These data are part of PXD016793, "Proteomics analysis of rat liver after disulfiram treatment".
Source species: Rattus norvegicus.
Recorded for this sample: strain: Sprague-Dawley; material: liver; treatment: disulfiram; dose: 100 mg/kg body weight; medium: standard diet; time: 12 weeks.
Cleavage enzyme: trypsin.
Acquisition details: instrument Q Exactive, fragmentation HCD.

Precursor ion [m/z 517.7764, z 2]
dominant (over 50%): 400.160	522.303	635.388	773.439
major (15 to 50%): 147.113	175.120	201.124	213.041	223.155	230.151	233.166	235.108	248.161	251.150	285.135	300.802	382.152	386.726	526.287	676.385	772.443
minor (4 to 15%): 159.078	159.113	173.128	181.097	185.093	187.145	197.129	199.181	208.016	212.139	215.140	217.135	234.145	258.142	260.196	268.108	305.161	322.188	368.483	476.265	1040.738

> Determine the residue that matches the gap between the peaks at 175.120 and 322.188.
The spacing of 147.068 matches phenylalanine (F), whose residue mass is 147.068.

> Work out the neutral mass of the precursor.
1033.538 Da, found by subtracting 1.00728 from the m/z and multiplying the difference by 2.

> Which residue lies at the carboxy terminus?
Arginine [R].

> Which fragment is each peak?
* 635.39 = y5
* 522.30 = y4
* 400.16 = b3
* 175.12 = y1
* 235.11 = a2
* 772.44 = y6
* 223.16 = int. HI-CO
* 382.15 = b3-H2O
* 251.15 = int. HI
* 285.14 = int. FH
* 386.73 = y6++
* 201.12 = int. IS
* 305.16 = y2-NH3
* 322.19 = y2
* 173.13 = int. IS-CO

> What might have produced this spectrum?
1. DFHISLFR (very high)